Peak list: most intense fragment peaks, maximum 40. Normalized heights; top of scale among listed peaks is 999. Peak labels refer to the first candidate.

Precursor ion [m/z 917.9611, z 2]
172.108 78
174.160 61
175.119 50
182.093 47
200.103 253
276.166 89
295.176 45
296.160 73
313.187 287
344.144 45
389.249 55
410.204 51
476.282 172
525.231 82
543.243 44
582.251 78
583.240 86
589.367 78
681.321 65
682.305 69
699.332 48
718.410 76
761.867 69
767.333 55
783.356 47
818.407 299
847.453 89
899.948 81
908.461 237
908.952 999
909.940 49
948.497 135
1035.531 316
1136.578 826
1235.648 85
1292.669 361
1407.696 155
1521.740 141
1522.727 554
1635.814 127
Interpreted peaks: 175.119 y1, 276.166 y2, 389.249 y3, 476.282 y4, 589.367 y5, 718.410 y6, 847.453 y7, 948.497 y8, 1035.531 y9, 1136.578 y10, 1235.648 y11, 1292.669 y12, 1407.696 y13, 1522.727 y14, 761.867 y14 2+, 1635.814 y15, 818.407 y15 2+, 200.103 b2, 313.187 b3, 543.243 b5, 699.332 b7, 182.093 b2-H2O, 295.176 b3-H2O, 296.160 b3-NH3, 410.204 b4-H2O, 525.231 b5-H2O, 582.251 b6-H2O, 583.240 b6-NH3, 681.321 b7-H2O, 682.305 b7-NH3, 783.356 b8-NH3, 172.108 a2, 908.952 precursor-H2O 2+, 344.144 int. IN(deam)D
Call: QAIN(deam)DGVTSTEELSITR, 99%
Modifications: deamidation on N4; Calculated monoisotopic mass: 1833.8956 Da; Precursor mass error: +6.6 ppm; Intensity explained: 91%; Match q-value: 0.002; Protein: Prospero homeobox protein 1 (Prox1, P48437); Measured neutral mass: 1833.908 Da

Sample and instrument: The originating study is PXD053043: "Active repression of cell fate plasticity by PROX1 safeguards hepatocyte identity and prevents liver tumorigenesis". The sample was obtained from Mus musculus. Recorded for this sample: strain: C57BL/6N; extract: nuclear lysate immunoprecipitation. enzyme=trypsin. Mass spectrometer: Orbitrap Exploris 480. Fragmentation method: HCD.